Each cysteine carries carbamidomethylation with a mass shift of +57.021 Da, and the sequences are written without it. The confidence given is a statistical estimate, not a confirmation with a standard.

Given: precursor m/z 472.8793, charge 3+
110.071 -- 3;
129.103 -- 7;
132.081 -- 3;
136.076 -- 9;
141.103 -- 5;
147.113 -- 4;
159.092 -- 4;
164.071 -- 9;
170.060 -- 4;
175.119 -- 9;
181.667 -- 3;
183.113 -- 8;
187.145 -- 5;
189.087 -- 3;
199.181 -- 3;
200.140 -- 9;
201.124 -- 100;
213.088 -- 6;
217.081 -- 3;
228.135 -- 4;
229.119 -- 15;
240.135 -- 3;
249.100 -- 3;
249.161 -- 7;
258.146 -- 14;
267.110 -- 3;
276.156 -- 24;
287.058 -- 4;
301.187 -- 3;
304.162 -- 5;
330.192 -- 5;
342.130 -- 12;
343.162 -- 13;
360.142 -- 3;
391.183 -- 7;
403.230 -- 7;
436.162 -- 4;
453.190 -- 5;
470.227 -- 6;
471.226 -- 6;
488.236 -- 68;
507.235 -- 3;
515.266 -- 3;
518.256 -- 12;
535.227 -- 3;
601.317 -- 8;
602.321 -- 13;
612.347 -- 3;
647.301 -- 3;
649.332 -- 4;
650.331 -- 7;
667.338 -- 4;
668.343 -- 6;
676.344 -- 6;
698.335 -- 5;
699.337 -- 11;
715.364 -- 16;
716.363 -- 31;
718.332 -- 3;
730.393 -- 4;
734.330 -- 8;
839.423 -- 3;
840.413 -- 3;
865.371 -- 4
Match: WEHVMSEDVER
Confidence: 90%
PTMs: none
Elemental formula: C60H89N17O21S
Precursor mass error: +1.5 ppm
Explained intensity: 10%
Bond coverage: 8 of 10
Protein's organism: Mycobacterium tuberculosis
Order taken from the database: W1-H3
Identified fragments: 175.119: y_1; 304.162: y_2; 403.230: y_3; 518.256: y_4; 647.301: y_5; 734.330: y_6; 865.371: y_7; 453.190: b_3; 110.071: imm H; 159.092: imm W
Probable second peptide in the scan: DLNIPDEK, 2+, precursor 472.24. Ions: 147.113: y_1; 229.119: b_2; 276.156: y_2; 343.162: b_3; 391.183: y_3; 488.236: y_4; 601.317: y_5; 715.364: y_6

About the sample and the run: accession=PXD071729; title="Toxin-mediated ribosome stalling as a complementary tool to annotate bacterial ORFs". This one is from Mycobacterium tuberculosis H37Rv. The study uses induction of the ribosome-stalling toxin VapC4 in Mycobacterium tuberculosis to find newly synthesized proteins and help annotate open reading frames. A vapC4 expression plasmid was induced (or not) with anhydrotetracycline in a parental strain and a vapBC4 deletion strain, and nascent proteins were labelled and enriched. Protein cleavage by trypsin. Spectrometer: Orbitrap Eclipse.